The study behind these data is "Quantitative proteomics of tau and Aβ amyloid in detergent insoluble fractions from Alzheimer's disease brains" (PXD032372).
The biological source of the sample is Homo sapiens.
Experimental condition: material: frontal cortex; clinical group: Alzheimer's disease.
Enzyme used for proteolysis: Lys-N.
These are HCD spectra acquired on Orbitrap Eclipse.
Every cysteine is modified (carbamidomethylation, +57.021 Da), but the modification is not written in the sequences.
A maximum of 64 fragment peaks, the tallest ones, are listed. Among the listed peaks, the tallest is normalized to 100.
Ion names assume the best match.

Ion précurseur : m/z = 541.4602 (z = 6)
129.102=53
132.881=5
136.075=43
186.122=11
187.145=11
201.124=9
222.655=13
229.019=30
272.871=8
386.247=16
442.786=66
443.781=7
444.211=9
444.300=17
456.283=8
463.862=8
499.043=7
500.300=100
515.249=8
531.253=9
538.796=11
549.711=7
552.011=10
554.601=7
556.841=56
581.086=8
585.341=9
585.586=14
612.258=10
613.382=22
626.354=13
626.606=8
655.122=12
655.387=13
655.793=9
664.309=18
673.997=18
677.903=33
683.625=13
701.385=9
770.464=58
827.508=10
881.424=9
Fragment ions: y3 at 444.300, y3 2+ at 222.655, y6 2+ at 386.247, y7 2+ at 442.786, y8 2+ at 500.300, y9 2+ at 556.841, y10 2+ at 613.382, y11 2+ at 677.903, y13 2+ at 770.464, b4 at 444.211, b5 at 515.249, b12 2+ at 664.309, b14 3+ at 531.253, b16 2+ at 881.424, y5-NH3 at 655.387, b6-NH3 at 612.258, b12-NH3 2+ at 655.793, internal-GK at 186.122, imm(Y) at 136.075
Peptide matches:
1. KEDAANNYARGHYTIGKEIIDLVLDRIR (prob. 90%)
Chemical formula: C142H231N43O44
Calculated monoisotopic mass: 3242.7160 Da
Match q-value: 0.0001